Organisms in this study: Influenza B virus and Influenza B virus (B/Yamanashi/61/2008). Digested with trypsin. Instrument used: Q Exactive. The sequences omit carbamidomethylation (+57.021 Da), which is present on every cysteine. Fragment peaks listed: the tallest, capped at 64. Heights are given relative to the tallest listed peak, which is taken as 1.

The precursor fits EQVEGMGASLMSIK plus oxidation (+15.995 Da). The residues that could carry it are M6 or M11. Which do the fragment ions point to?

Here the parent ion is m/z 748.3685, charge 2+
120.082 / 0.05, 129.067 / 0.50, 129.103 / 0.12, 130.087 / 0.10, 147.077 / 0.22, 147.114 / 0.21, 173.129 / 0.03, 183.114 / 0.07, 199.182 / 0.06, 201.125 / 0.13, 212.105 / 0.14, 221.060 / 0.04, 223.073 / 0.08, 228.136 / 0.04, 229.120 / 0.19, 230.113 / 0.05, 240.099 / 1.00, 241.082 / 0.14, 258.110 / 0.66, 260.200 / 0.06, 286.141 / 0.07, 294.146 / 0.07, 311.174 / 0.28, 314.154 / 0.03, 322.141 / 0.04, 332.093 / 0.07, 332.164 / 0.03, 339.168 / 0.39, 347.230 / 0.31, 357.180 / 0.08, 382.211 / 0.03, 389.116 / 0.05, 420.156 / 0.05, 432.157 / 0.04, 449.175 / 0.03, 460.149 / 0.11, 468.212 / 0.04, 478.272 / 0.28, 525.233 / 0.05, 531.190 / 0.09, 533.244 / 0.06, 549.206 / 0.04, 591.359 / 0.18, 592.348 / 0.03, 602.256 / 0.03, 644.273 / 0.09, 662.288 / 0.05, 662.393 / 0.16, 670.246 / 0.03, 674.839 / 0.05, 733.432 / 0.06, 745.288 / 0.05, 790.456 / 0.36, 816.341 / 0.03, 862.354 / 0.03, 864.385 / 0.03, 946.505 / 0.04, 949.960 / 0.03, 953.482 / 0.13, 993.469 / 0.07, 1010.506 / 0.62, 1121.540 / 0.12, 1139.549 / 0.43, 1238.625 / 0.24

The site of modification is M6; the peptide is EQVEGM[Oxidation]GASLMSIK. Placement on M6 fits y4 at 478.272 and y5 at 591.359; placement on M11 does not.

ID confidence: strong, 95%
Annotation:
| m/z | ion |
|---|---|
| 147.114 | y1 |
| 260.200 | y2 |
| 347.230 | y3 |
| 478.272 | y4 |
| 591.359 | y5 |
| 953.482 | y9 |
| 1010.506 | y10 |
| 1139.549 | y11 |
| 1238.625 | y12 |
| 258.110 | b2 |
| 357.180 | b3 |
| 129.103 | y1-H2O |
| 130.087 | y1-NH3 |
| 946.505 | y10-CH4SO |
| 1121.540 | y11-H2O |
| 674.839 | y13-H2O++ |
| 240.099 | b2-H2O |
| 241.082 | b2-NH3 |
| 339.168 | b3-H2O |
| 468.212 | b4-H2O |
| 525.233 | b5-H2O |
| 230.113 | a2 |
| 129.067 | internal-GA |
| 173.129 | internal-SL-CO |
| 183.114 | internal-SL-H2O |
| 201.125 | internal-SL |
| 228.136 | internal-QV |
| 229.120 | internal-VE |
| 286.141 | internal-VEG |
| 314.154 | internal-SLM-H2O |
| 332.164 | internal-SLM |